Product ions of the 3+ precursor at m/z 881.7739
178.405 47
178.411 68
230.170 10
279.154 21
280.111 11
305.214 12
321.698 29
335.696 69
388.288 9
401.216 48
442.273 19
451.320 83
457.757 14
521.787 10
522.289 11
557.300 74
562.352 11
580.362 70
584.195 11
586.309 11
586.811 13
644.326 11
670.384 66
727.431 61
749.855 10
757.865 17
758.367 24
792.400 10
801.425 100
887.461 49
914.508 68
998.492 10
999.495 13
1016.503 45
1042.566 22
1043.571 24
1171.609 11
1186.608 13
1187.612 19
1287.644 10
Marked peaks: 451.320 y1 +K(tmtpro), 580.362 y2 +E, 727.431 y3 +F, 887.461 y4 +C(cam), 1016.503 y5 +E, 1186.608 y7 +GL, 442.273 b1 +(tmtpro)-H, 557.300 b2 +D, 279.154 b2 2+, 670.384 b3 +I, 335.696 b3 2+, 801.425 b4 +M, 401.216 b4 2+, 914.508 b5 +I, 457.757 b5 2+, 1042.566 b6 +Q, 521.787 b6 2+, 1171.609 b7 +E, 586.309 b7 2+, 757.865 b11 2+, 562.352 y2-H2O, 998.492 y5-H2O, 305.214 whole tag, 522.289 b6 2+ isotope, 586.811 b7 2+ isotope, 758.367 b11 2+ isotope, 999.495 y5-H2O isotope, 1043.571 b6 isotope
ID: (tmtpro)-HDIMIQENGN(deam)GLEC(cam)FEK(tmtpro) [uncertain]; (tmtpro)-HDIMIQEN(deam)GNGLEC(cam)FEK(tmtpro) [uncertain]
Organism: Homo sapiens
Measured neutral mass: 2642.300 Da

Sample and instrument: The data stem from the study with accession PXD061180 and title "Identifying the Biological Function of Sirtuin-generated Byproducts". The sample was obtained from Homo sapiens. Experimental condition: strain: HCT116; material: cell lysate; extract: soluble fraction after 48-58 °C heat gradient; multiplexed treatments: water control, O-acetyl-ADP-ribose, ADP-ribose, nicotinamide, NAD, AMP (1 mM each). Proteins were cut into peptides with trypsin. For these measurements the instrument was Orbitrap Fusion Lumos and fragmentation was done by HCD.